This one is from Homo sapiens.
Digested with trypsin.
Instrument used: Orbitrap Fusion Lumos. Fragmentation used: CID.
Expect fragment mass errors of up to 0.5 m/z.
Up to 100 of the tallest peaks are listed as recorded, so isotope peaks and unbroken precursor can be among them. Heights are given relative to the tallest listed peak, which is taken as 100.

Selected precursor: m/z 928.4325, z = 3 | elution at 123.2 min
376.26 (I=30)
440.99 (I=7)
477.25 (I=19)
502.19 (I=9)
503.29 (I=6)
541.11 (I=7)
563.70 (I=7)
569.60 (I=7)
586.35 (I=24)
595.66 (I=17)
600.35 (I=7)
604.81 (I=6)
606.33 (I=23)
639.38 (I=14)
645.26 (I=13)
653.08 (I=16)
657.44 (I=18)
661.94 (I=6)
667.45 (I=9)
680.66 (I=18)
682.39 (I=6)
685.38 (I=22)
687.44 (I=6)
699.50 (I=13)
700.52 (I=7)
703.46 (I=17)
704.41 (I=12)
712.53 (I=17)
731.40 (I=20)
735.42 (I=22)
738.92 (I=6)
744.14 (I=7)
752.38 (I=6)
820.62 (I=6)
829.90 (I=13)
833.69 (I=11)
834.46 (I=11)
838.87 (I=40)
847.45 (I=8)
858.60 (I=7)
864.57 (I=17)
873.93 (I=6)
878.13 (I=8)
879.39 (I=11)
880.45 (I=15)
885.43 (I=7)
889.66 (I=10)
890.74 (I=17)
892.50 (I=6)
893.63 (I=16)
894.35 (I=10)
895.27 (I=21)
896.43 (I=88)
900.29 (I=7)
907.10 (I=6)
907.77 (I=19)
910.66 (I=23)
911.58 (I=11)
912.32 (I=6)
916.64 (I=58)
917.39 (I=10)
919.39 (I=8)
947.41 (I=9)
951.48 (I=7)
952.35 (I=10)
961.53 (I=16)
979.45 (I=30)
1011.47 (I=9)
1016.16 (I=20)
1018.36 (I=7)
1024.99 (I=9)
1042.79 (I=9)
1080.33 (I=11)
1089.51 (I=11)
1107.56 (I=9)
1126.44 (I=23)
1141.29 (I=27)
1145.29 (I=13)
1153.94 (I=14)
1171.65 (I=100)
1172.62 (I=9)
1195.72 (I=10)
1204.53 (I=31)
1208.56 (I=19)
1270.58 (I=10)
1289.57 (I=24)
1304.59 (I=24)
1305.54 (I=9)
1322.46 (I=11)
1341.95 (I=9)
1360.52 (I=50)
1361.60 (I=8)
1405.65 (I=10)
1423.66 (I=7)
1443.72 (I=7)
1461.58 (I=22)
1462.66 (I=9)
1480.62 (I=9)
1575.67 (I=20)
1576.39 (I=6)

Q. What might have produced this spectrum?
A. [+229.1629]-YDMLQMDYATNTQDEEETK[+229.1629] (high, 99%)

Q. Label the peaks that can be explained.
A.
376.26 y(1)
477.25 y(2)
604.81 y(8)^2+
606.33 y(3)
639.38 b(3)
661.94 y(9)^2+
703.46 y(10)-18^2+
712.53 y(10)^2+
731.40 b(10)^2+
735.42 y(4)
738.92 y(11)-18^2+
752.38 b(4)
838.87 b(12)^2+
847.45 y(5)-17
880.45 b(5)
951.48 b(14)-18^2+
952.35 y(14)^2+
979.45 y(6)
1011.47 b(6)
1024.99 b(15)^2+
1089.51 b(16)^2+ or y(7)-18
1107.56 y(7)
1126.44 b(7)
1153.94 b(17)^2+
1204.53 b(18)^2+
1208.56 y(8)
1289.57 b(8)
1304.59 y(9)-18
1305.54 y(9)-18 isotope
1322.46 y(9)
1360.52 b(9)
1361.60 b(9) isotope
1405.65 y(10)-18
1423.66 y(10)
1461.58 b(10)
1462.66 b(10) isotope
1575.67 b(11)

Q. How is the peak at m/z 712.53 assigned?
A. The peak at m/z 712.53 belongs to y(10)^2+, i.e. the last 10 residues (TNTQDEEETK), charge 2+.

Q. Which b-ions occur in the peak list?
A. b3, b4, b5, b6, b7, b8, b9, b10, b11, b12, b15, b17 and b18.